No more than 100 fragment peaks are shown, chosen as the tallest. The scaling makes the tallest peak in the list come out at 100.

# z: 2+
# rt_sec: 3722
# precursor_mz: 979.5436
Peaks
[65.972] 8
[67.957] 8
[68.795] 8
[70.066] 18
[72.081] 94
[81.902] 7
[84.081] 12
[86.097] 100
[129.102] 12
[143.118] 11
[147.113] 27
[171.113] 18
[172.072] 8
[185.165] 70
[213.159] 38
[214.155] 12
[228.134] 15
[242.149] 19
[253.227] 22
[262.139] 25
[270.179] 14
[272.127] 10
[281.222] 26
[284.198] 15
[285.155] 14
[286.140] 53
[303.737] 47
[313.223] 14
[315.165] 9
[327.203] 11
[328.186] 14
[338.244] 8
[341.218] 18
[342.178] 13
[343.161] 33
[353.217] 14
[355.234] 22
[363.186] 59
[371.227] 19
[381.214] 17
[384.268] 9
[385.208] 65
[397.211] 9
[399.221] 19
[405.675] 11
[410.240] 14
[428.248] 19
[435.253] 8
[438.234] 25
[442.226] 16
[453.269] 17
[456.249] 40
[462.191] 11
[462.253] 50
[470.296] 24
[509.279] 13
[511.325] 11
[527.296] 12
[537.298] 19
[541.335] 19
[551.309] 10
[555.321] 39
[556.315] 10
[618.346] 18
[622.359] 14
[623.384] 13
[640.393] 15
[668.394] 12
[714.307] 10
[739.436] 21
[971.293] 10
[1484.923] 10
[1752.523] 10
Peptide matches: {"VLN(+0.98)GLGIAIVSTSNGVVTDK": "secure"}
Mods: deamidation on N3; Protein: Small ribosomal subunit protein uS8 (rpsH, A0A3F3HFK0); Protein positions: 97-116; Organism: Fructobacillus tropaeoli
Fragment assignments: 147.11 [y1 +K], 262.14 [y2 +D], 363.19 [y3 +T], 462.25 [y4 +V], 618.35 [y6 +GV], 213.16 [b2 +VL], 328.19 [b3 +N(+0.98)], 385.21 [b4 +G], 668.39 [b7 +LGI], 739.44 [b8 +A], 129.10 [y1-H2O], 537.30 [b6-H2O], 185.17 [a2], 143.12 [internal-GL-CO], 171.11 [internal-GL], 172.07 [internal-NG], 228.13 [internal-GLG], 242.15 [internal-GIA], 284.20 [internal-LGI], 286.14 [internal-LN(+0.98)G], 341.22 [internal-GLGI], 343.16 [internal-N(+0.98)GLG], 355.23 [internal-LGIA], 371.23 [internal-AIVS], 399.22 [internal-LN(+0.98)GL], 72.08 [imm. V], 84.08 [imm. K-NH3], 86.10 [imm. L/I]

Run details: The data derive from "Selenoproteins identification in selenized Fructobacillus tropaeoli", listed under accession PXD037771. The sample was taken from Fructobacillus tropaeoli. Sample details: strain: CRL 2034; material: cell-free extract; medium: MRSf; time: 24 h growth; extract: size-exclusion chromatography selenium peak fraction, trypsin digest. Digested with trypsin. The fragmentation method was HCD, and the measurements were made on Q Exactive HF.